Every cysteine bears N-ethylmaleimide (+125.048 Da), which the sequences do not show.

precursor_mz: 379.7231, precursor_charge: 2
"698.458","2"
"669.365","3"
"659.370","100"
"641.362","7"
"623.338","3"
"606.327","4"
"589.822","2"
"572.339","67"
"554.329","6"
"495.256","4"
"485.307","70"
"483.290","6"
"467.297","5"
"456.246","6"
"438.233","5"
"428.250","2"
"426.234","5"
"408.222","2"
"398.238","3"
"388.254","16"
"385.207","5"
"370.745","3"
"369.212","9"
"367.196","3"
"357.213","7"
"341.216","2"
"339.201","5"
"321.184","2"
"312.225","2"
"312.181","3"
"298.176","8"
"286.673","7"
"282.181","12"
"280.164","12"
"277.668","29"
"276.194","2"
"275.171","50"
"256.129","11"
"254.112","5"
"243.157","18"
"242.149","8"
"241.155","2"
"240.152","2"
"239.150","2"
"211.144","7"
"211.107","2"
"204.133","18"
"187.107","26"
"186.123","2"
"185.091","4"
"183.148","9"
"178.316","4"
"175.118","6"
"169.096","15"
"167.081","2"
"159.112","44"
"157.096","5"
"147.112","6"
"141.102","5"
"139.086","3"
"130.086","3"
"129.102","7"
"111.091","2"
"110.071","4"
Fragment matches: 147.11: y(1), 204.13: y(2), 275.17: y(3), 388.25: y(4), 485.31: y(5), 243.16: y(5)^2, 572.34: y(6), 286.67: y(6)^2, 659.37: y(7), 187.11: b(2), 129.10: y(1)-H2O, 130.09: y(1)-NH3, 186.12: y(2)-H2O, 554.33: y(6)-H2O, 277.67: y(6)-H2O^2, 641.36: y(7)-H2O, 321.18: y(7)-H2O^2, 169.10: b(2)-H2O, 256.13: b(3)-H2O, 159.11: a(2), 157.10: internal SP-CO, 167.08: internal SP-H2O, 183.15: internal PL-CO, 185.09: internal SP, 211.14: internal PL, 242.15: internal LAG, 280.16: internal SPL-H2O, 282.18: internal PLA, 298.18: internal SPL, 339.20: internal PLAG, 369.21: internal SPLA, 385.21: internal SSPL
Best hit: VSSPLAGK, confident, 99%
Modified residues: none
Elemental formula: C33H59N9O11
Mass error: -2.3 ppm
Intensity explained: 84%
Bond coverage: 7 of 7
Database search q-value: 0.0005
Observed mass: 757.432 Da

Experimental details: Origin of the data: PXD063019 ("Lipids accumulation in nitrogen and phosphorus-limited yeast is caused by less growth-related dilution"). Species in the dataset: Yarrowia lipolytica and Rhodotorula toruloides. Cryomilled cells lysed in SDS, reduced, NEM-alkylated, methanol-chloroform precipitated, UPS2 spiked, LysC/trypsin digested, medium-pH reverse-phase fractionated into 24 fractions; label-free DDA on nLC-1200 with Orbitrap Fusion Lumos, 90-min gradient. Conditions of this sample: strain: IFO0880; material: cells; method: label-free data-dependent acquisition, Orbitrap Fusion Lumos. Digestion enzyme: trypsin. The technique used to fragment the peptides was HCD.